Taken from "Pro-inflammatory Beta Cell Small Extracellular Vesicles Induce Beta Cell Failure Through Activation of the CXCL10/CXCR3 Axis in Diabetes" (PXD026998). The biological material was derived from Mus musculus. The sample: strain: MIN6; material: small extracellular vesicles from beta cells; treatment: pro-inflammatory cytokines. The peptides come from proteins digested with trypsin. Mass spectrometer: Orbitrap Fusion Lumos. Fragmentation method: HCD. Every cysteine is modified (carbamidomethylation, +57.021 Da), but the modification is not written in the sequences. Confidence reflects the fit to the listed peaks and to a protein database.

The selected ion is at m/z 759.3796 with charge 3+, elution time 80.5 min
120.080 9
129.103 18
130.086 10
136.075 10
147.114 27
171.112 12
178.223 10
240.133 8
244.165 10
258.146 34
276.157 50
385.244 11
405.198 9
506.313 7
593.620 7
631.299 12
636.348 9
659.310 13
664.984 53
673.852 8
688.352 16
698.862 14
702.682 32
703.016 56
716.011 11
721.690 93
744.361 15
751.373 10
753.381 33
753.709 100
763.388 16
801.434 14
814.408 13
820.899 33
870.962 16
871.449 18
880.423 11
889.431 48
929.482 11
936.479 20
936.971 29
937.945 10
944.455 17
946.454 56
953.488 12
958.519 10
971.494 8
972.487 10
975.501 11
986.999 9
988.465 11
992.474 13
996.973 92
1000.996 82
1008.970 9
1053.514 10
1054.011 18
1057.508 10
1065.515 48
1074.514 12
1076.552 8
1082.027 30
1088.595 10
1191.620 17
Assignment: IGITNHDEYSLVRELMEEK
Certainty: 50%
Other possibilities: IGITNHDEYSLVREIMEEK 50%
The I/L forms fit the peaks equally well.
Neutral mass: 2275.117 Da
Peak assignments for the leading candidate:
| m/z | ion |
|---|---|
| 129.103 | y1-H2O |
| 130.086 | y1-NH3 |
| 136.075 | imm Y |
| 147.114 | y1 |
| 171.112 | b2 |
| 258.146 | y2-H2O |
| 276.157 | y2 |
| 385.244 | b4 |
| 405.198 | y3 |
| 636.348 | b6 |
| 664.984 | y16³⁺ |
| 698.862 | y11²⁺ |
| 702.682 | y17³⁺ |
| 703.016 | y17³⁺ iso1 |
| 721.690 | y18³⁺ |
| 751.373 | b7 |
| 753.381 | precursor-H2O³⁺ |
| 753.709 | precursor-NH3³⁺ |
| 763.388 | y12²⁺ |
| 814.408 | b14²⁺ |
| 820.899 | y13²⁺ |
| 870.962 | b15²⁺ |
| 880.423 | b8 |
| 889.431 | y14²⁺ |
| 936.479 | b16²⁺ |
| 937.945 | y15-NH3²⁺ |
| 946.454 | y15²⁺ |
| 988.465 | y16-NH3²⁺ |
| 992.474 | b17-NH3²⁺ |
| 996.973 | y16²⁺ |
| 1000.996 | b17²⁺ |
| 1053.514 | y17²⁺ |
| 1054.011 | y17²⁺ iso1 |
| 1065.515 | b18²⁺ |
| 1082.027 | y18²⁺ |